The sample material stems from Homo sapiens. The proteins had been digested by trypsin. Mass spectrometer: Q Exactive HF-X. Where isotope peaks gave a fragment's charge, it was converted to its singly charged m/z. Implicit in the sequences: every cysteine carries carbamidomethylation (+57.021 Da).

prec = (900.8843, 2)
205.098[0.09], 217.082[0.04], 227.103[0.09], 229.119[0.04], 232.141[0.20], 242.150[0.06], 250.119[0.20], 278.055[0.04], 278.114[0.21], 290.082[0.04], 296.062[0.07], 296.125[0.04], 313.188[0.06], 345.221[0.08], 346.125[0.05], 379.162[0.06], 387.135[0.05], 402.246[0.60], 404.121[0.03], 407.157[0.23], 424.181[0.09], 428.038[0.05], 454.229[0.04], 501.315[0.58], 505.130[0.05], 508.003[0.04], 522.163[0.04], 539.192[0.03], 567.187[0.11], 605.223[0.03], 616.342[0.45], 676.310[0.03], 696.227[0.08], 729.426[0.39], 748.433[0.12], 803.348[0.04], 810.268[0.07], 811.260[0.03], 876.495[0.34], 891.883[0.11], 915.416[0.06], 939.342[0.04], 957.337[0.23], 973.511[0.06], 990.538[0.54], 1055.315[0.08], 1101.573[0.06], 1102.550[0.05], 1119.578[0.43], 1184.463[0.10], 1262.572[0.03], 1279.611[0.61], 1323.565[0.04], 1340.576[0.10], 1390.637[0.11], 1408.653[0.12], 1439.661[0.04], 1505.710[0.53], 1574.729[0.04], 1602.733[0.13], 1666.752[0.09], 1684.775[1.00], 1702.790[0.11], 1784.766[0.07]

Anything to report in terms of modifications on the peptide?
Yes, it has phosphorylation on S2.

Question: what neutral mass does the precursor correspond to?
1799.754 Da, obtained as 2 × (m/z − 1.00728).

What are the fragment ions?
{"y2 +GR": 232.141, "y3 +L": 345.221, "y4 +G": 402.246, "y5 +V": 501.315, "y6 +D": 616.342, "y7 +L": 729.426, "y8 +F": 876.495, "y9 +N": 990.538, "y10 +E": 1119.578, "y11 +C": 1279.611, "y12 +E": 1408.653, "y13 +P": 1505.710, "b2 +QS(+79.97)": 296.062, "b4 +PE": 522.163, "y9-NH3": 973.511, "y10-H2O": 1101.573, "y10-NH3": 1102.550, "y12-H2O": 1390.637, "y14-H3PO4": 1574.729, "b2-H2O": 278.055, "b4-H3PO4": 424.181, "b4-NH3": 505.130, "b8-NH3": 1055.315, "parent-H2O 2+": 891.883, "int(PE)": 227.103, "int(LD)": 229.119, "int(EC)": 290.082, "int(PEC)": 387.135, "int(CEN)": 404.121}

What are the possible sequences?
{"QS(+79.97)PECENFLDVGLGR": 0.99}

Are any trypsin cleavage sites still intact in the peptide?
No, none.

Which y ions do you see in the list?
y2, y3, y4, y5, y6, y7, y8, y9, y10, y11, y12 and y13.